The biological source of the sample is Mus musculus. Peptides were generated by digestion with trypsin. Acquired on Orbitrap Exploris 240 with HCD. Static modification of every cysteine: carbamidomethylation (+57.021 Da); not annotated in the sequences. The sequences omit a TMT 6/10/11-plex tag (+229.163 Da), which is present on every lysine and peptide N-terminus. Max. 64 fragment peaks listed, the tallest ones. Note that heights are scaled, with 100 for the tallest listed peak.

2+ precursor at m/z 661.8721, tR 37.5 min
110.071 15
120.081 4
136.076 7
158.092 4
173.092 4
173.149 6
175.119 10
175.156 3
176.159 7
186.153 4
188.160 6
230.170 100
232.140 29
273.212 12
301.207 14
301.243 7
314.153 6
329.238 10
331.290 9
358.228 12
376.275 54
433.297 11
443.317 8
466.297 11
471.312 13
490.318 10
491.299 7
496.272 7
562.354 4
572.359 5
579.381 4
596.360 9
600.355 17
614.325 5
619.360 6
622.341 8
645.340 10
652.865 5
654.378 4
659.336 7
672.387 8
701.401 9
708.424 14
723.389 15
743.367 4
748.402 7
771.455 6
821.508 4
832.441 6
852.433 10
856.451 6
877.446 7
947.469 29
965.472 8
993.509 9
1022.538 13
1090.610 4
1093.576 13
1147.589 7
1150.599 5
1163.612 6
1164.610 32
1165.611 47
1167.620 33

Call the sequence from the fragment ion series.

The 2+ precursor at m/z 661.8721 corresponds to a neutral mass of 1321.730 Da.

Reading from the C-terminal end, the y series starts at water plus a proton (19.018):
y1 376.275: +357.257 = K(+229.16)
y2 491.299: +115.024 = D
y3 622.341: +131.042 = M
y4 723.389: +101.048 = T
y5 852.433: +129.044 = E
y7 1022.538: +170.105 = possibly A + V, or G + L/I
Remainder from the last y ion to MH+: 300.20 = A with the terminal +229.16

b ladder as read from the N-terminus, with a proton (1.007) as the base:
b1 301.207: +300.200 = A with the terminal +229.16
b2 358.228: +57.021 = G
b3 471.312: +113.084 = L/I
b4 600.355: +129.043 = E
b5 701.401: +101.046 = T
b6 832.441: +131.040 = M
b7 947.469: +115.028 = D
Last b -> MH+ - H2O (whole peptide): 357.26 = K(+229.16)

matched_peptide = AGLETMDK; calculated_mass = 1321.732 Da. Note that the steps do not separate L from I.

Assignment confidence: almost certain, 99%
Peaks accounted for: intact tag 230.170, a1 273.212, b1 301.207, b2 358.228, y1 376.275, a3 443.317, b3 471.312, y2 491.299, a4 572.359, b4 600.355, y3 622.341, p-H2O(2+) 652.865, b5 701.401, y4 723.389, b6 832.441, y5 852.433, b7 947.469, y7 1022.538